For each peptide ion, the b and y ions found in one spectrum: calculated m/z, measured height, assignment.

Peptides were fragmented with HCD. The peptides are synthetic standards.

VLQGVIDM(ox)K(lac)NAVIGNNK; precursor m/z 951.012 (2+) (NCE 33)
147.113(284) y1
213.160(233) b2
261.156(249) y2
375.199(190) y3
398.240(354) b4
432.220(999) y4
497.308(176) b5
545.304(837) y5
644.373(300) y6
715.410(296) y7
829.453(328) y8
1029.569(171) y9
1176.604(156) y10
1291.631(288) y11
1404.715(392) y12
1560.805(120) y14

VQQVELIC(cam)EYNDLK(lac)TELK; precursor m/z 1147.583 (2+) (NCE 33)
147.113(149) y1
228.134(999) b2
260.197(168) y2
356.193(980) b3
389.239(110) y3
455.261(226) b4
490.287(420) y4
584.304(214) b5
598.314(113) y9++
690.403(485) y5
697.388(224) b6
803.487(361) y6
810.472(78) b7
918.514(176) y7
1032.557(241) y8
1195.620(245) y9
1324.663(216) y10

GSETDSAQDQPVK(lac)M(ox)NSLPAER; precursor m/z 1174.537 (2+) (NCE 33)
175.119(470) y1
472.251(999) y4
585.336(103) y5
786.410(145) y7
1329.683(341) y11

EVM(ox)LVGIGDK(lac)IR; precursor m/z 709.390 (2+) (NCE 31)
175.119(162) y1
229.118(75) b2
288.203(40) y2
376.154(226) b3
415.740(7) y7++
465.274(22) y8++
488.319(120) y3
489.238(181) b4
588.306(45) b5
595.334(4) y10++
645.328(23) b6
660.367(317) y5
773.452(136) y6
830.473(999) y7
929.541(315) y8
1042.625(107) y9
1130.576(11) b10
1189.661(26) y10
1243.660(2) b11

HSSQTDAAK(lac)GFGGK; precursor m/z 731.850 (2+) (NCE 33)
147.113(130) y1
204.134(205) y2
225.098(999) b2
261.156(488) y3
312.130(69) b3
408.224(229) y4
440.189(76) b4
465.246(607) y5
528.241(29) b10++
541.237(31) b5
656.263(146) b6
665.362(320) y6
727.301(101) b7
736.399(195) y7
798.338(167) b8
807.436(274) y8
922.463(154) y9
998.454(142) b9
1023.511(218) y10
1055.475(108) b10
1151.569(128) y11
1202.544(87) b11
1238.601(516) y12
1259.565(35) b12
1316.587(36) b13
1325.633(428) y13

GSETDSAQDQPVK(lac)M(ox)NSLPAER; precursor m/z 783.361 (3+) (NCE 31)
145.061(69) b2
175.119(238) y1
236.629(91) y4++
274.103(111) b3
304.162(51) y2
375.151(89) b4
375.199(71) y3
467.227(44) y8++
472.251(999) y4
490.178(57) b5
567.285(120) y9++
577.210(74) b6
585.336(237) y5
648.247(85) b7
665.345(437) y11++
672.367(263) y6
708.318(3) b13++
729.375(11) y12++
776.306(48) b8
786.410(365) y7
786.888(6) y13++
850.917(7) y14++
882.373(11) b16++
891.333(39) b9
933.446(252) y8
987.441(3) b18++
987.465(3) y17++
1019.391(112) b10
1087.481(4) b20++
1116.444(11) b11
1133.562(228) y9
1215.512(47) b12
1232.630(48) y10
1329.683(97) y11
1457.742(2) y12
1572.769(1) y13
1700.827(4) y14
1858.896(2) y16

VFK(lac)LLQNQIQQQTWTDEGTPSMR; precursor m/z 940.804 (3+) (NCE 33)
175.119(320) y1
247.144(102) b2
306.159(65) y2
393.191(52) y3
447.260(999) b3
490.244(970) y4
560.344(285) b4
591.292(144) y5
648.313(423) y6
673.428(241) b5
777.356(513) y7
801.487(138) b6
892.383(500) y8
915.530(75) b7
993.431(966) y9
1043.588(129) b8
1179.510(456) y10
1280.558(565) y11
1408.616(158) y12
1536.675(105) y13

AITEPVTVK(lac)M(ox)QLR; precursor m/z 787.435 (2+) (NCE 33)
175.119(748) y1
185.128(999) b2
286.176(565) b3
288.203(101) y2
415.219(75) b4
416.262(129) y3
482.268(83) y7++
506.290(161) b9++
512.271(118) b5
563.297(293) y4
580.329(287) y9++
763.413(507) y5
862.482(253) y6
963.529(618) y7
1062.598(102) y8
1159.650(835) y9

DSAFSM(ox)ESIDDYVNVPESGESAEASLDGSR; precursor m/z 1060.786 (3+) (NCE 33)
175.119(107) y1
274.103(126) b3
319.172(615) y3
421.172(37) b4
434.199(91) y4
547.283(57) y5
634.315(175) y6
705.353(245) y7
746.332(239) y15++
784.282(44) b7
834.395(172) y8
905.432(172) y9
984.398(32) b9
992.464(310) y10
1121.507(63) y11
1178.528(201) y12
1214.452(70) b11
1265.560(306) y13
1377.515(35) b12
1394.603(135) y14
1491.656(999) y15
1704.767(44) y17

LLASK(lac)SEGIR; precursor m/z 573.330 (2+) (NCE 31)
175.119(344) y1
227.175(430) b2
288.203(67) y2
293.184(2) b5++
298.213(45) b3
345.224(410) y3
381.211(53) y6++
424.727(40) y7++
460.246(56) y8++
474.267(101) y4
561.299(293) y5
761.415(154) y6
801.435(2) b7
848.447(408) y7
919.484(999) y8
1032.568(155) y9

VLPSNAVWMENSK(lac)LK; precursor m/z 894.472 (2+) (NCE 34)
147.113(958) y1
213.160(964) b2
260.197(396) y2
460.313(308) y3
547.345(494) y4
661.388(498) y5
790.430(517) y6
921.471(546) y7
1107.550(999) y8
1528.746(283) b13